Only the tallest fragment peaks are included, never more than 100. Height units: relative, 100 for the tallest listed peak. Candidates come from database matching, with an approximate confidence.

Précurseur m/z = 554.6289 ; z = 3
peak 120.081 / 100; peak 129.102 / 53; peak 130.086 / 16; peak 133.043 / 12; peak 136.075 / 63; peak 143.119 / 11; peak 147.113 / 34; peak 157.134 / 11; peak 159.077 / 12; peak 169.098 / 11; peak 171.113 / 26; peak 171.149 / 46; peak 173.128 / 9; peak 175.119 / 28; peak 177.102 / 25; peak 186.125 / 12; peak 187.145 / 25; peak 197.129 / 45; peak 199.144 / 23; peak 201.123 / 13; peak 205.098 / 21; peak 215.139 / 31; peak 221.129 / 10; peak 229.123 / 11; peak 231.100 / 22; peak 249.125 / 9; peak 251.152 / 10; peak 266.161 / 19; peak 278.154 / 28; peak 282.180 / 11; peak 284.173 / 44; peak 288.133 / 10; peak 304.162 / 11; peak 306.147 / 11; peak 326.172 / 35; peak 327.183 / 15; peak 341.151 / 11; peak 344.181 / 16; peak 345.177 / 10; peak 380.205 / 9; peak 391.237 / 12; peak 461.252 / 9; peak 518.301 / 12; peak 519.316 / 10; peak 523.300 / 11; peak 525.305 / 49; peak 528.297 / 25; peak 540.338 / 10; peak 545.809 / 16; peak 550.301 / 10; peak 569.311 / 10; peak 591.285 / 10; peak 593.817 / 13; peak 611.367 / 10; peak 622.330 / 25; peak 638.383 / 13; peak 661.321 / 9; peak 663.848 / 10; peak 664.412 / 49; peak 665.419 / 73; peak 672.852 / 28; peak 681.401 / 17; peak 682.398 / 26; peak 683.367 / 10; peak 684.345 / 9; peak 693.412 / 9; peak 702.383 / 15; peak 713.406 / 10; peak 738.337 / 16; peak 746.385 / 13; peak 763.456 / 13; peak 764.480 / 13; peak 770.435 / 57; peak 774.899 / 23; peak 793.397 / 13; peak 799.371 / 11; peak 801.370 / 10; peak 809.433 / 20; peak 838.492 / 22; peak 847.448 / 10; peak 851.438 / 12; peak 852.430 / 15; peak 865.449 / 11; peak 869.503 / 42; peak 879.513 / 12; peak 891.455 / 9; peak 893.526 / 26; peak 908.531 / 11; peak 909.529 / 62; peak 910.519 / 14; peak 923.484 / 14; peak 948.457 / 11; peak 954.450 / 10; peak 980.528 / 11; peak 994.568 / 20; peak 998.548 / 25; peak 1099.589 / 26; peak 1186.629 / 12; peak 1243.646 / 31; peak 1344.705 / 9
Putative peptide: IGFTGSTEVGK(+57.02)HIMK
Certainty: 0.75
Lower-ranked matches: something unlisted (confidence 0.25)
Ion assignments: immonium F = 120.08 | y6 = 770.44 | y1-H2O = 129.10 | y7 = 869.50 | y1 = 147.11 | y11 = 1243.65 | y2 = 278.15 | y12^2 = 672.85 | y9 = 1099.59 | b2 = 171.11 | y4 = 528.30 | y8 = 998.55 | y11^2 = 622.33 | y14^2 = 774.90 | y1-NH3 = 130.09 | y10^2 = 593.82 | y13^2 = 746.39 | y3 = 391.24 | y10 = 1186.63 | y8-H2O = 980.53 | internal GFT = 306.15 | a2 = 143.12 | internal GFT-H2O = 288.13 | y9^2 = 550.30 | y12-H2O^2 = 663.85 | b13-NH3^2 = 684.35 | y12 = 1344.71 | internal GK(+57.02)H = 380.21

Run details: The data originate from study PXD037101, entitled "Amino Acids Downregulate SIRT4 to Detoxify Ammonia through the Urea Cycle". The sample under study is from Mus musculus. Experimental condition: material: liver; extract: carbamyl-lysine peptide immunoenrichment. Cleaved with trypsin. The spectra come from Orbitrap Fusion Lumos, and fragmentation was by HCD.